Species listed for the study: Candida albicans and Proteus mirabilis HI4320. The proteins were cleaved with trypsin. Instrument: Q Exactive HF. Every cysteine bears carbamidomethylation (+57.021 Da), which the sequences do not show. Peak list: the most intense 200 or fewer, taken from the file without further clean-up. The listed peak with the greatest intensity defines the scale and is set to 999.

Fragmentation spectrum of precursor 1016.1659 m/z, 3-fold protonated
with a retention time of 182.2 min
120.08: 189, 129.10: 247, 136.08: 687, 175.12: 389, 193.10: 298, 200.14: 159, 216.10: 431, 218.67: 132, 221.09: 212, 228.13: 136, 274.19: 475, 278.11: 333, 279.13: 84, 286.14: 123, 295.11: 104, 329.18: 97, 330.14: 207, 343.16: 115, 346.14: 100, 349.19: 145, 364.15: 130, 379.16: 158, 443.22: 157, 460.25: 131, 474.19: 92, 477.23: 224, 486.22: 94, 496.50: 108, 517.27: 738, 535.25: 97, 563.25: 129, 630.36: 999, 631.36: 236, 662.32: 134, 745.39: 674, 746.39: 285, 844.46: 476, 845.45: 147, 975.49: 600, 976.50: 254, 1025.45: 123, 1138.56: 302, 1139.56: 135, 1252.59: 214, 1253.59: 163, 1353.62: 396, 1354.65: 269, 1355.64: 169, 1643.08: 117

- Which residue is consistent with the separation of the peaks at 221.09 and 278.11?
  Taking the difference yields 57.02, in agreement with glycine (G), residue mass 57.02.

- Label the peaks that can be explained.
  y1 +R 175.12
y2 +V 274.19
y4 +GE 460.25
y5 +G 517.27
y6 +I 630.36
y7 +D 745.39
y8 +V 844.46
y9 +M 975.49
y11 +NY 1252.59
b2 +GY 221.09
b3 +G 278.11
b6 +VDA 563.25
b7 +V 662.32
b10 +AEY 1025.45
b11 +L 1138.56
y4-NH3 443.22
a2 193.10
a6 535.25
internal-NI-CO 200.14
internal-SQ 216.10
internal-NI 228.13
internal-VDA 286.14
internal-YM 295.11
internal-SQN 330.14
internal-GVDA 343.16
internal-MVD 346.14
internal-AEY 364.15
internal-TNY 379.16
internal-AEYL 477.23
imm(Y) 136.08
y6 M+1 631.36
y7 M+1 746.39
y9 M+1 976.50
b11 M+1 1139.56
y11 M+1 1253.59

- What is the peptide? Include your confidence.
  GYGVDAVAEYLISQNITNYMVDIGGEVR, probability 99%

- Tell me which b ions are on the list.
  b2, b3, b6, b7, b10 and b11.

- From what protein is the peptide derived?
  FAD:protein FMN transferase (apbE, B4EUU0, Proteus mirabilis), residues 179 to 206.

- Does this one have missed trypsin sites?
  There are none.

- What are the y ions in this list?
  y1, y2, y4, y5, y6, y7, y8, y9 and y11.